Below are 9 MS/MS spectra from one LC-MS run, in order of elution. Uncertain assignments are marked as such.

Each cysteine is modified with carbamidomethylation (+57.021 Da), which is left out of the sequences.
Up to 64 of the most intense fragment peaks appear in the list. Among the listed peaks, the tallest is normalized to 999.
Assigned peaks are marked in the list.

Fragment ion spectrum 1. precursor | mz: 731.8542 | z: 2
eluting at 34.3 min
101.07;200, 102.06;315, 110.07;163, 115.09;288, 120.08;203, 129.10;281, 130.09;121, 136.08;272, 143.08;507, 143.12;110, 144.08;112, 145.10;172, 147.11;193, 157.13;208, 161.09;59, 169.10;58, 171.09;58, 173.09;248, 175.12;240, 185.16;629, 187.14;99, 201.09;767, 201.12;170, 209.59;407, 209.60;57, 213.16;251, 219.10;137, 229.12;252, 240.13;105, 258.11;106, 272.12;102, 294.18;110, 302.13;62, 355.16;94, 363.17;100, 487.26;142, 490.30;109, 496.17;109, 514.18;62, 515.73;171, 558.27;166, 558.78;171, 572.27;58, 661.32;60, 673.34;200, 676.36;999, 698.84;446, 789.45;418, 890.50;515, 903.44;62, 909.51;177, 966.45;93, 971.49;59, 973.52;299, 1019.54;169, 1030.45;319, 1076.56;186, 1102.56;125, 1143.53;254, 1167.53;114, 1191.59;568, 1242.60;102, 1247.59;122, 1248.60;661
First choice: no peptide assigned

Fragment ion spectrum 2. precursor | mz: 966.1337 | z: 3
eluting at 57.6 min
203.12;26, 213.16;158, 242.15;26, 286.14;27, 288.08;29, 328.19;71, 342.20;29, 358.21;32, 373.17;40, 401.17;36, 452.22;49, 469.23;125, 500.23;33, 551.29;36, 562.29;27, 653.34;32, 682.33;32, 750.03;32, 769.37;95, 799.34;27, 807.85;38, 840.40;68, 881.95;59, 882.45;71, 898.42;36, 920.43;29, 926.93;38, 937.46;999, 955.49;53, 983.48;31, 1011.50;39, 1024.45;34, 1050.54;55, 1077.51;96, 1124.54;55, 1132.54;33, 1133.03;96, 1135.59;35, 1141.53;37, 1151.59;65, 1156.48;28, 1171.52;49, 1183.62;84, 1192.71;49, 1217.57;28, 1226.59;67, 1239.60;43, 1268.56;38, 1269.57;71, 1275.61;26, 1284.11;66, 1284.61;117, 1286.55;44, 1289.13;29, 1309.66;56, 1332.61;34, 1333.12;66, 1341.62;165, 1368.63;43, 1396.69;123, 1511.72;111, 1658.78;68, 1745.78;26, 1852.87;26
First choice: unassigned

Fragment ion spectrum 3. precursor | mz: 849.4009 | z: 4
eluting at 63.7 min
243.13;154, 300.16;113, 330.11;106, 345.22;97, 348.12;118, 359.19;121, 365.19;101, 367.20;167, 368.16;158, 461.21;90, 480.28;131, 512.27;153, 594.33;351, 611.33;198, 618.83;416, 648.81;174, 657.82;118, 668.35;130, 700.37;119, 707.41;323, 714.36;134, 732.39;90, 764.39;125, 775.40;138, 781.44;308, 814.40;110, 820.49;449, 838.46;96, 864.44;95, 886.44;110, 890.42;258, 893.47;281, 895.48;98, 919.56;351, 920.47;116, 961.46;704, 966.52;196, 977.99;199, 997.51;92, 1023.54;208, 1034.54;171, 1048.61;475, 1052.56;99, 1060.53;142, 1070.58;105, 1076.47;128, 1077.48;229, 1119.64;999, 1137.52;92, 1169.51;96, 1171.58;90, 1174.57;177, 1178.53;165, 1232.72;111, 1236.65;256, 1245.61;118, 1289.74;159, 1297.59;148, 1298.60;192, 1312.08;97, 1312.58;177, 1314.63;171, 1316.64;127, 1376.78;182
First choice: not identified
Part of the spectrum fits: NIHFVGIGGAGM[Oxidation]SGIAEVLLNLGYK, charge 3, m/z 849.45; its peaks: b3 = 365.19; y3 = 367.20; y4 = 480.28; y5 = 594.33; b5 = 611.33; b6 = 668.35; y6 = 707.41; b7 = 781.44; y7 = 820.49; b8 = 838.46; b9 = 895.48; y8 = 919.56; b10 = 966.52; b11 = 1023.54; y9 = 1048.61; y10 = 1119.64; y11 = 1232.72; y12 = 1289.74; b14 = 1314.63; y13 = 1376.78

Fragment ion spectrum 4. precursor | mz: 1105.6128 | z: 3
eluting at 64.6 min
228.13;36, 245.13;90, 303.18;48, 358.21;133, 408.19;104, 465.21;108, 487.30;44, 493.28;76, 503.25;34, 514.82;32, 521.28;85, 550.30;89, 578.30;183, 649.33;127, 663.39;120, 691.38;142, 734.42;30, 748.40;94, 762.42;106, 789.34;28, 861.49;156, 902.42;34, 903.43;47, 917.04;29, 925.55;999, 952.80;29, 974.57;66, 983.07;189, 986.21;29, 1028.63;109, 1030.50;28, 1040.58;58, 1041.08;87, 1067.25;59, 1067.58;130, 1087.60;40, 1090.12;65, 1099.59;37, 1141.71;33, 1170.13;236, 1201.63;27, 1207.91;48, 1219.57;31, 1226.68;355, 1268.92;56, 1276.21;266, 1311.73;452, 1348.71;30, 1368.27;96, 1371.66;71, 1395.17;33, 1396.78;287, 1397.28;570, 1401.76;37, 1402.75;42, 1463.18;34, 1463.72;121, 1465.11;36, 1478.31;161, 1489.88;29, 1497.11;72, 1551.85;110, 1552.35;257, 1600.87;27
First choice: unknown

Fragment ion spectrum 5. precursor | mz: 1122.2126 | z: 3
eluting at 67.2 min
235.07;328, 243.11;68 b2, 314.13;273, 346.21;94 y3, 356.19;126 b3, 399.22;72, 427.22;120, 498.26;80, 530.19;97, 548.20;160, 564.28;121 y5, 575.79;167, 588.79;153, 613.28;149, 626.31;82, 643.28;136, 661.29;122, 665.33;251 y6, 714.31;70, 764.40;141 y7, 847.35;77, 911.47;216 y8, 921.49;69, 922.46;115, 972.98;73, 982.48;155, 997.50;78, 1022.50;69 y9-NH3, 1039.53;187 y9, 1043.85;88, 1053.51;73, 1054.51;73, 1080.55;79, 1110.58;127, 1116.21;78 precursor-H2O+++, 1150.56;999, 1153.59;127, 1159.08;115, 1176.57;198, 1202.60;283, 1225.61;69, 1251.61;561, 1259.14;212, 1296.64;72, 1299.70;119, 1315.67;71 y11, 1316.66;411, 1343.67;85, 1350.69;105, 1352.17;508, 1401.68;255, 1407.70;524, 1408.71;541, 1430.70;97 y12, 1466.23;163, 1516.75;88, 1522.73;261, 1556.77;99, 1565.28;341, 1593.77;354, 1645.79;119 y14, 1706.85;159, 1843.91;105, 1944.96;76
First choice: QNIITYTIGVTDGSQQSQDYLQFVTSMAQK
Confidence: probable
Other candidates: n/a
Calculated monoisotopic mass: 3363.6293 Da
Matched intensity: 14%
Protein match: Pilus assembly protein PilY (pilY1, Q0KEK2)
Protein positions: 276-305
Organism: Cupriavidus necator

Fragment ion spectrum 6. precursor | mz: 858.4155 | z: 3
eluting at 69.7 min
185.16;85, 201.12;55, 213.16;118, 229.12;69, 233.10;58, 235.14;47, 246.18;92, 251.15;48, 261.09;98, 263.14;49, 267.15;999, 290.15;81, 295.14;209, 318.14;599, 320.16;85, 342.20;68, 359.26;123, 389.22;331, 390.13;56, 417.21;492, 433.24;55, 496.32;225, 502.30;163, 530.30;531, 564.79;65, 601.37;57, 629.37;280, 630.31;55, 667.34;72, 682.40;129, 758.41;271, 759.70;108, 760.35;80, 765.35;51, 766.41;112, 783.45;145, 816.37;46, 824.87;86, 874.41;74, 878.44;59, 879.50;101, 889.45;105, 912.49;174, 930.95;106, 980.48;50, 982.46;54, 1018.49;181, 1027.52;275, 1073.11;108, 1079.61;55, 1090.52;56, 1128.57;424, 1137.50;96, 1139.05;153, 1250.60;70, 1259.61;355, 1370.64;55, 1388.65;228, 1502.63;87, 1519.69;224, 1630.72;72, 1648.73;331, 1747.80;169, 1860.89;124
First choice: none found

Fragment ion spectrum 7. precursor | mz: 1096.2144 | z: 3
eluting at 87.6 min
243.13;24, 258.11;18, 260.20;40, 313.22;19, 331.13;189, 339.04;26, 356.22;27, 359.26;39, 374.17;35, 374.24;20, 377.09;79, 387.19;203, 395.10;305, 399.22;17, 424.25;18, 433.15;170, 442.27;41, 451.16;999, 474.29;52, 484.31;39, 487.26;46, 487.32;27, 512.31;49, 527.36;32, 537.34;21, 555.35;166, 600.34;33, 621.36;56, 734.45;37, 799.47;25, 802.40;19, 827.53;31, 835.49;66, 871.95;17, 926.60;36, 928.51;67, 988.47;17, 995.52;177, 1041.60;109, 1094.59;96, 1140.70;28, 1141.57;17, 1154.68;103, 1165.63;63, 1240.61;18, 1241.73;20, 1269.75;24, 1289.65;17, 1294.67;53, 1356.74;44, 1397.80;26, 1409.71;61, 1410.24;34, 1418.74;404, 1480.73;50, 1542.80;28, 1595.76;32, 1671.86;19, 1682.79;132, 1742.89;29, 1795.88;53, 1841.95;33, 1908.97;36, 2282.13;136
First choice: unassigned

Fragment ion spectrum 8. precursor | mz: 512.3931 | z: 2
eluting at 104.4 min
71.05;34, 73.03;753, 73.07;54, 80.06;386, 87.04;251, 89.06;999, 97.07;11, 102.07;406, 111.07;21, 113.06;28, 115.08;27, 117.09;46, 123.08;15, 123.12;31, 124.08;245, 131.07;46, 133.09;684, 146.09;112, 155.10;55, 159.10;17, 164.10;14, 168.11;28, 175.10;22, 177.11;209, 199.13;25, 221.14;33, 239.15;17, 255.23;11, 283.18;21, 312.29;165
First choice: no reliable match

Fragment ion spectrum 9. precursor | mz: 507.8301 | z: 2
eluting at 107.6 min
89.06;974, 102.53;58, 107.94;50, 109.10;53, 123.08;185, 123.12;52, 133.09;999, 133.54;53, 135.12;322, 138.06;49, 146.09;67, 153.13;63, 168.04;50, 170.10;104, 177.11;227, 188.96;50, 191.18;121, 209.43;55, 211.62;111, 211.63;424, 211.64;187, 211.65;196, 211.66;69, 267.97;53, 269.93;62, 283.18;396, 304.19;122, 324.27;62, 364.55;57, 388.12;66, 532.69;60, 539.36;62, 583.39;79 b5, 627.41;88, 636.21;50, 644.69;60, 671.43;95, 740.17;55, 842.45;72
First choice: VRTLLTRR
Confidence: outside chance
Other candidates: n/a

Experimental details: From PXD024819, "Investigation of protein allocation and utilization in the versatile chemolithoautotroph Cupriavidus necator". organism=Cupriavidus necator H16. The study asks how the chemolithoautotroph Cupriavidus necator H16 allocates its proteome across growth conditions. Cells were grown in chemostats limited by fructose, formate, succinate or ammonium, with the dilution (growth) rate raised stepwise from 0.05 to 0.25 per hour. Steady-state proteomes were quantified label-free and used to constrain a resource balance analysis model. Digestion enzyme: trypsin. Instrument used: Q Exactive HF. Fragmentation used: HCD.